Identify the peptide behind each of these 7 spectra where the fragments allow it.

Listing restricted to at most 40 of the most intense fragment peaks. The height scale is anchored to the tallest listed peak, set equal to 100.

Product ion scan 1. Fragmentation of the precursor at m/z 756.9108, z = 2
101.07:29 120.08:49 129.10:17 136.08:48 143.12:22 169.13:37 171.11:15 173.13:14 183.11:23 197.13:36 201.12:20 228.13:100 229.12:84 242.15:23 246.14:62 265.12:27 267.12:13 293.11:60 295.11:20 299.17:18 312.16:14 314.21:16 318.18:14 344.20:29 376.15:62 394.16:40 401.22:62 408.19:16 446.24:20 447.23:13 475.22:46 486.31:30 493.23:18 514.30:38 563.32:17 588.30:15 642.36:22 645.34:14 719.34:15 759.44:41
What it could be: no reliable match

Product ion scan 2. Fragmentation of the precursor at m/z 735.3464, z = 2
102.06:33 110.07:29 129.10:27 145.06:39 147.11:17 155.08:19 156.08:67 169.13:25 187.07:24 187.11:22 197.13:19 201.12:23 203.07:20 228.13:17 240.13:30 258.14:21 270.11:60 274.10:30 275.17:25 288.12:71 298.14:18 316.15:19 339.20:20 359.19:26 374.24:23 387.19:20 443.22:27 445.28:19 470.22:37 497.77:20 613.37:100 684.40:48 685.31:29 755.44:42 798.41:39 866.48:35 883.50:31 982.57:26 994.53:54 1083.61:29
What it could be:
  SGEDSPVLNQSTVH, probability 99%
Molecular formula: C60H96N18O25 | Species: Drosophila melanogaster | Specificity: one end was not made by the enzyme
Matched peaks:
ion	m/z
imm E	102.06
imm H	110.07
b2	145.06
y1	156.08
b3	274.10
y4	443.22
y9 2+	497.77
y7	798.41
y9	994.53

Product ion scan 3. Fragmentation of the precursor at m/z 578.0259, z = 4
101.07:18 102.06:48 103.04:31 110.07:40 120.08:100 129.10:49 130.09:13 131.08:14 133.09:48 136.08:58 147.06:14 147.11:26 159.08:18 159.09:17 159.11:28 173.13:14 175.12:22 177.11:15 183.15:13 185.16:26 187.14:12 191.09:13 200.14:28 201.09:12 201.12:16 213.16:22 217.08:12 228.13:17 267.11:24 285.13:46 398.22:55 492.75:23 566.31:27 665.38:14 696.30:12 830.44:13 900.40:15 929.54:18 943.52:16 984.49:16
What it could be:
  FHIPAVESAEEDPVDKFHQN, probability 90%
Molecular formula: C103H149N27O34 | Species: Drosophila melanogaster | Specificity: one end was not made by the enzyme
Matched peaks:
ion	m/z
imm Q	101.07
imm E	102.06
imm H	110.07
imm F	120.08
b2	285.13
b3	398.22
y8 2+	492.75
b5	566.31
b6	665.38
y8	984.49

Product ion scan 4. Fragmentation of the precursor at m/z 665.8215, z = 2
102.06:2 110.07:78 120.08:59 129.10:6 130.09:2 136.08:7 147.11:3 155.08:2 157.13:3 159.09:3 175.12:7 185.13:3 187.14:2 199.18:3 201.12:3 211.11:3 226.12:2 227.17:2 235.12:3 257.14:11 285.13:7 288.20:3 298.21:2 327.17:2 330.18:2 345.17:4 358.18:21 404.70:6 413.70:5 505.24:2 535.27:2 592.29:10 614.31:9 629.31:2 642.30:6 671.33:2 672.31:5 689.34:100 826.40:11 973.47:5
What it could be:
  IN(-17.03)FFHPGATMGR, probability 70%
  anything else, probability 30%
Matched peaks:
ion	m/z
imm H	110.07
imm F	120.08
internal-PG	155.08
y1	175.12
b2	211.11
internal-PGA	226.12
internal-HP	235.12
internal-FH-CO	257.14
internal-FH	285.13
internal-PGAT	327.17
a3	330.18
y7 2+	345.17
b3	358.18
y8-H2O 2+	404.70
y8 2+	413.70
b4	505.24
y5	535.27
y6	592.29
a5	614.31
b5	642.30
y7-H2O	671.33
y7-NH3	672.31
y7	689.34
y8	826.40
y9	973.47

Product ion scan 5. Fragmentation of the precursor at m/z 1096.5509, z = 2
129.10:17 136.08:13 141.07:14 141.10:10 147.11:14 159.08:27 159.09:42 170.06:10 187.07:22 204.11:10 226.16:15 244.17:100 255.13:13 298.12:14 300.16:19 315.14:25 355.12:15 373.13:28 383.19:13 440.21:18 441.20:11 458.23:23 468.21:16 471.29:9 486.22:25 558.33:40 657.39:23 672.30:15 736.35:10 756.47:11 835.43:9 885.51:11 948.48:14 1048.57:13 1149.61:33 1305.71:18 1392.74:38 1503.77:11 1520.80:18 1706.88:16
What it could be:
  GEN(+0.98)AIWQSGVTYEVVSNIPK, probability 98%
Molecular formula: C98H150N24O33 | Species: Drosophila melanogaster
Matched peaks:
ion	m/z
y1-H2O	129.10
imm Y	136.08
y1	147.11
a2	159.08
imm W	159.09
b2	187.07
y2-H2O	226.16
y2	244.17
internal-N(+0.98)AI	300.16
internal-WQ	315.14
b4-H2O	355.12
b4	373.13
a5	458.23
b5-H2O	468.21
y4	471.29
b5	486.22
y5	558.33
y6	657.39
b6	672.30
y7	756.47
y8	885.51
y9	1048.57
y10	1149.61
y12	1305.71
y13	1392.74
y14-NH3	1503.77
y14	1520.80
y15	1706.88

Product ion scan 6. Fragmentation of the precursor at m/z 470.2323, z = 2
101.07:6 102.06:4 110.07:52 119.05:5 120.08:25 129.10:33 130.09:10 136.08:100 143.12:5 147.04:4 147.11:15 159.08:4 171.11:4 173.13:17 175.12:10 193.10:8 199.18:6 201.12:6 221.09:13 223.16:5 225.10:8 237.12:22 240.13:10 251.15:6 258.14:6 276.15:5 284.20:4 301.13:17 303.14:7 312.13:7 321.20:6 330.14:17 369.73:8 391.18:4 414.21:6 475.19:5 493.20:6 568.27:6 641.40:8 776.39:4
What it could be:
  YGLIYHSS, probability 75%
  anything else, probability 25%
Matched peaks:
ion	m/z
imm H	110.07
imm Y	136.08
internal-GL-CO	143.12
internal-GL	171.11
a2	193.10
b2	221.09
internal-HS	225.10
internal-GLI	284.20
internal-YH	301.13
y3-H2O	312.13
y3	330.14
internal-IYH	414.21
y4-H2O	475.19
y4	493.20
y7	776.39

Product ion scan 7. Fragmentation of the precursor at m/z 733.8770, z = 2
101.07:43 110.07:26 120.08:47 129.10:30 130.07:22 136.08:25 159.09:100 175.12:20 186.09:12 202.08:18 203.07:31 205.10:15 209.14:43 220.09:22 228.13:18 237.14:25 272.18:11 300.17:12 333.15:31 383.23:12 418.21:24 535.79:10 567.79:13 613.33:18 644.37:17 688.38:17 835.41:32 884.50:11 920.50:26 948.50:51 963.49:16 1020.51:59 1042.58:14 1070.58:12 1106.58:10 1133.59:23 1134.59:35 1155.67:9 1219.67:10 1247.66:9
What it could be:
  FGQLGGFDNLLER via the M+1 peak, probability 99%
Molecular formula: C66H100N18O20 | Species: Drosophila melanogaster
Matched peaks:
ion	m/z
imm Q	101.07
imm F	120.08
y1	175.12
b2	205.10
internal-LGG	228.13
b3	333.15
y5	644.37
y8	963.49
y9	1020.51
y10	1133.59

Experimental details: The specimen is from Drosophila melanogaster. Digested with trypsin. Tandem mass spectra were obtained on Q Exactive by means of HCD fragmentation.